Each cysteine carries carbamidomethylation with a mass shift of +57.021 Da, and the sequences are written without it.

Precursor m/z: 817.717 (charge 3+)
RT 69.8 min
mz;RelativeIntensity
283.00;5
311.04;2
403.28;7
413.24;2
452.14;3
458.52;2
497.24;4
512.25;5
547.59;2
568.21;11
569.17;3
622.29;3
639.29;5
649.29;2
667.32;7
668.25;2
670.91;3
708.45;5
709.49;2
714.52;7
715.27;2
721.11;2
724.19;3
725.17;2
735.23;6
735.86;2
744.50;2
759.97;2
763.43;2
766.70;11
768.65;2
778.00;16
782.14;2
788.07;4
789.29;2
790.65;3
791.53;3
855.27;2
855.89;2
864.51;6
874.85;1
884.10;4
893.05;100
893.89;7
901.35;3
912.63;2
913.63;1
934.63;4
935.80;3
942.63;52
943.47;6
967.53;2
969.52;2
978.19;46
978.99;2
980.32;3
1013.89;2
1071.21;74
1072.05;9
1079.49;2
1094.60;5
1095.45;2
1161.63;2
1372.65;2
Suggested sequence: YFWAVGEEEFVCEPPVVTHR
Chance of being right: 99%
Monoisotopic mass: 2450.1365 Da; Intensity explained: 75%; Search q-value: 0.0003
Identified fragments:
y4: 512.25
y6: 708.45
y7++: 403.28
y8: 934.63
y9: 1094.60
y12++: 735.23
y14++: 864.51
y15++: 893.05
y16++: 942.63
y17++: 978.19
y18++: 1071.21
y18+++: 714.52
b2: 311.04
b3: 497.24
b4: 568.21
b5: 667.32
b6: 724.19
y15-H2O++: 884.10
a5: 639.29
b4 isotope: 569.17
b5 isotope: 668.25
y6 isotope: 709.49
b6 isotope: 725.17
y9 isotope: 1095.45

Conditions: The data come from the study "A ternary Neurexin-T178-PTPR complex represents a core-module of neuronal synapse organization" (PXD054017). The study covers Mus musculus and Rattus norvegicus. Proteolysis: trypsin. Fragmentation technique: CID. Fragments were measured at unit resolution, so match them within 0.5 m/z.